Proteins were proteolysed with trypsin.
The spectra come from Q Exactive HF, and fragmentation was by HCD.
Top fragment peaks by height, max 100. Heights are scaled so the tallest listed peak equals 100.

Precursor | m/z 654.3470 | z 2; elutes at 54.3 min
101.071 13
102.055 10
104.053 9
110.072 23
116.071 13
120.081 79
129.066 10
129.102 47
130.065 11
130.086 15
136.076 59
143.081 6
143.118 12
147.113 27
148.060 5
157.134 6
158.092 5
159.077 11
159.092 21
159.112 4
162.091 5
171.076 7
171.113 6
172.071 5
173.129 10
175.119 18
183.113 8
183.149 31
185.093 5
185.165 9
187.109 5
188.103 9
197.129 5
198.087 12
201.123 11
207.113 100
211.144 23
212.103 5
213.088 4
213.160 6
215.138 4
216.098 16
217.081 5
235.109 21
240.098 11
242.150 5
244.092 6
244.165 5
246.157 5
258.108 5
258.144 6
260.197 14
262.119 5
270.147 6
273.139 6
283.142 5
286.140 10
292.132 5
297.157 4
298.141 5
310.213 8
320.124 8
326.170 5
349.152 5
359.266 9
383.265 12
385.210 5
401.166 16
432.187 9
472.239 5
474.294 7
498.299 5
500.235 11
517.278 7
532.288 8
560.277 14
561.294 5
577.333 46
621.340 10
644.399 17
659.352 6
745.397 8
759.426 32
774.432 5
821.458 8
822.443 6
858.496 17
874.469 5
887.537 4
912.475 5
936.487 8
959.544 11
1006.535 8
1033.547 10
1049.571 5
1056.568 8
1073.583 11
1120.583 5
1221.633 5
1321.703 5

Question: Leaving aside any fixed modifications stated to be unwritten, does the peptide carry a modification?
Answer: The answer is no.

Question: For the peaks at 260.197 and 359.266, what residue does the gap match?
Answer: The residue mass of valine (V) is 99.068, which matches the gap of 99.069.

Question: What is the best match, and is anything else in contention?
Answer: SFNTVDGLDVLK (99%)

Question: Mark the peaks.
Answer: 207.113 is a2; 120.081 is F immonium; 129.102 is y1-H2O; 759.426 is y7; 147.113 is y1; 235.109 is b2; 858.496 is y8; 644.399 is y6; 401.166 is internal DGLD; 130.086 is y1-NH3; 260.197 is y2; 1073.583 is y10; 959.544 is y9; 286.140 is internal DGL; 359.266 is y3; 432.187 is b4-H2O; 1056.568 is y10-NH3; 474.294 is y4; 349.152 is b3; 385.210 is internal VDGL

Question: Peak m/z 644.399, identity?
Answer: What appears at m/z 644.399 is y6, namely the last 6 residues (GLDVLK), charge 1+.

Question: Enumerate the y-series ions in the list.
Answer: y1, y2, y3, y4, y6, y7, y8, y9 and y10.

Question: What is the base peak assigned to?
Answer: m/z 207.113 is assigned as a2, that is, the first 2 residues (SF), charge 1+, minus CO.